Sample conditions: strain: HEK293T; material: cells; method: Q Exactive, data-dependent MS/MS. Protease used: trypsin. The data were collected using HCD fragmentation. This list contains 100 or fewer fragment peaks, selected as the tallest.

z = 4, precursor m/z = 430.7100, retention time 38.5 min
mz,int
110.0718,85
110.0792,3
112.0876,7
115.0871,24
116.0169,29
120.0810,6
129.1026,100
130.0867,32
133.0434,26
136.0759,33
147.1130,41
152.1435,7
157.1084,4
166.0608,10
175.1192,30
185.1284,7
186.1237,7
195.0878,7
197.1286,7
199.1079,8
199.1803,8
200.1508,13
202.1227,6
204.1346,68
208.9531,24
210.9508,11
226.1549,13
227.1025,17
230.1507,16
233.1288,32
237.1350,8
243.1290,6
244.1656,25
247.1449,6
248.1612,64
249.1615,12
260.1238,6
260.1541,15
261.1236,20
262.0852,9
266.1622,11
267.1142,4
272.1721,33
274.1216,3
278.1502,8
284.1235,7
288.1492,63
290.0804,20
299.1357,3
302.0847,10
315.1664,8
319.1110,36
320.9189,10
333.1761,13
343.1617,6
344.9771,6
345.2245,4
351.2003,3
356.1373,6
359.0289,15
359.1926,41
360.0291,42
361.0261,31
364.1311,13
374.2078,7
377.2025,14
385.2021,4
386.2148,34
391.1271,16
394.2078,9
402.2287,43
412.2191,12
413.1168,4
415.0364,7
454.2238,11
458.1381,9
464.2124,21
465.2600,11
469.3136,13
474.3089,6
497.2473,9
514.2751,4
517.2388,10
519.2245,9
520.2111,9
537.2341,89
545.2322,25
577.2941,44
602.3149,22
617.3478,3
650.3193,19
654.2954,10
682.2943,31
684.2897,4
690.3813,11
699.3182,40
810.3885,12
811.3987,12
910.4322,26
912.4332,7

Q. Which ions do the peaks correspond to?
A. 147.1130 = y1 +K, 248.1612 = y2 +T, 377.2025 = y3 +E, 537.2341 = y4 +C[Carbamidomethyl], 650.3193 = y5 +L, 910.4322 = y7 +PY, 288.1492 = b2 +RM, 385.2021 = b3 +P, 545.2322 = b4 +C[Carbamidomethyl], 682.2943 = b5 +H, 810.3885 = b6 +K, 454.2238 = b7^2+ +P, 129.1026 = y1-H2O, 130.0867 = y1-NH3, 230.1507 = y2-H2O, 359.1926 = y3-H2O, 519.2245 = y4-H2O, 520.2111 = y4-NH3, 260.1541 = a2, 517.2388 = a4, 654.2954 = a5, 374.2078 = internal-PYL, 391.1271 = internal-C[Carbamidomethyl]ET, 110.0718 = H immonium, 112.0876 = R-NH3 immonium, 133.0434 = C(cam) immonium, 136.0759 = Y immonium, 811.3987 = b6 isotope

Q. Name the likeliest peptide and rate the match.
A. RMPC[Carbamidomethyl]HKPYLC[Carbamidomethyl]ETK [secure]

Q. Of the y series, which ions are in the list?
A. y1, y2, y3, y4, y5 and y7.

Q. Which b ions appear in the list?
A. b2, b3, b4, b5, b6 and b7.